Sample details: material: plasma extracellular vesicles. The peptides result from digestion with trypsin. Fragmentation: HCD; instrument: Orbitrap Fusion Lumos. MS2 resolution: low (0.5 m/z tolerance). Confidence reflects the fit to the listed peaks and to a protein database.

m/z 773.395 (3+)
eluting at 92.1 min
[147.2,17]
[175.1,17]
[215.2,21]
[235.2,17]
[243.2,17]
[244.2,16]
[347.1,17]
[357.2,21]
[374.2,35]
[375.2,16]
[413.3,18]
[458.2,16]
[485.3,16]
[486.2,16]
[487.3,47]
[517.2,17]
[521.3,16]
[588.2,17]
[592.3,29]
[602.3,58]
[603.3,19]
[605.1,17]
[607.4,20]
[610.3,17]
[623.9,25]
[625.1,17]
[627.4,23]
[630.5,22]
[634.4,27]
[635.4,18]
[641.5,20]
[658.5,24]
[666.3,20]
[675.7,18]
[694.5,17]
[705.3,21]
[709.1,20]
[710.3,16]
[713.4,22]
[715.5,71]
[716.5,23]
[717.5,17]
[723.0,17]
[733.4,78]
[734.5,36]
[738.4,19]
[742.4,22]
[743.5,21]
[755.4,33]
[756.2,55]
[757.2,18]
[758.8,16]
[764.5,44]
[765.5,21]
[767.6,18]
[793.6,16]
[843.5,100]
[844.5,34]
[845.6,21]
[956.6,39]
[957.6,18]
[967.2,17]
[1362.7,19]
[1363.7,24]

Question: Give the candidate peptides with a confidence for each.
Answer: PYILM[Oxidation]VPSNSDEIQLDIQAR (fairly high, 90%) / P[Oxidation]YILMVPSNSDEIQLDIQAR (very low, 5%)
Too few site-determining ions to place the modification firmly.

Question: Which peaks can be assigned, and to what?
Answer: {"175.1": "y1", "357.2": "y3-NH3 or b3-NH3", "374.2": "y3 or b3", "487.3": "y4 or b4", "602.3": "y5", "603.3": "y5+i", "634.4": "b5", "715.5": "y6", "716.5": "y6+i", "733.4": "b6", "734.5": "b6+i", "738.4": "b13^2", "767.6": "parent-H2O^3", "793.6": "y14^2 or b14-H2O^2", "843.5": "y7", "844.5": "y7+i", "956.6": "y8", "957.6": "y8+i", "1362.7": "b12"}

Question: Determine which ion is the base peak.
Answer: The peak at m/z 843.5 is y7: the last 7 residues (QLDIQAR), charge 1+.